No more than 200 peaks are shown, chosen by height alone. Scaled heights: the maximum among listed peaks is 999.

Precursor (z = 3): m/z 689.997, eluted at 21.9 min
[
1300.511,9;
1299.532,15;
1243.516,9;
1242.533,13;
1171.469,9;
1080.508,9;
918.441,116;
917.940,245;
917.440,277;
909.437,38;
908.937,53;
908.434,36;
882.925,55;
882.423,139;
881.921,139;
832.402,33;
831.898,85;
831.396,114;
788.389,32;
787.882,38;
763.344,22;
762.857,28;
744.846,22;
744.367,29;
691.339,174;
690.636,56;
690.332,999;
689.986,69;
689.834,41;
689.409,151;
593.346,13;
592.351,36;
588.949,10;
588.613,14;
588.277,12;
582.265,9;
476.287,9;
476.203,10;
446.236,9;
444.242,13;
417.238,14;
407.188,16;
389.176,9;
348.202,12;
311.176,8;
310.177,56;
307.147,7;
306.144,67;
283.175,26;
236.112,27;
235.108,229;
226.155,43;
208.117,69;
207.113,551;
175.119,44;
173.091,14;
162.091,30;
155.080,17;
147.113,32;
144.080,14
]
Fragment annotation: 147.113 = y1 | 155.080 = int GP | 173.091 = int AT | 207.113 = a2 | 208.117 = a2 isotope | 226.155 = int PK | 235.108 = b2 | 236.112 = b2 isotope | 283.175 = int GPK | 306.144 = b3 | 307.147 = b3 isotope | 310.177 = y2 | 407.188 = b4 | 446.236 = int GPKY | 592.351 = y5 | 744.367 = y12++ | 787.882 = y13++ | 788.389 = y13++ isotope | 831.396 = y14++ | 831.898 = y14++ isotope | 832.402 = y14++ 2nd isotope | 881.921 = y15++ | 882.423 = y15++ isotope | 882.925 = y15++ 2nd isotope | 908.434 = y16-H2O++ | 908.937 = y16-H2O++ isotope | 909.437 = y16-H2O++ 2nd isotope | 917.440 = y16++ | 917.940 = y16++ isotope | 918.441 = y16++ 2nd isotope
Peptide candidates:
#1 SFATSSHRNTEEEGPKYK, probability 0.99
PTMs: none
Elemental formula: C88H134N26O32
Calculated mass: 2066.9657 Da
Explained intensity: 59%
Backbone bonds with an ion: 8 of 17
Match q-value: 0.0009
Protein match: Bcl-2-associated transcription factor 1 (Bclaf1, Q8K019)
Protein positions: 420-437
Organism: Mus musculus
Observed mass: 2066.969 Da
Order not fixed by the main ion series: S1-F2, H7-E13, G14-K16

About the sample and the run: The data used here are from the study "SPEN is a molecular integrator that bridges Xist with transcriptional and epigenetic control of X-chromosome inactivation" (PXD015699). Species sampled: Mus musculus. Protease: trypsin. Which instrument and fragmentation? Q Exactive HF-X and HCD.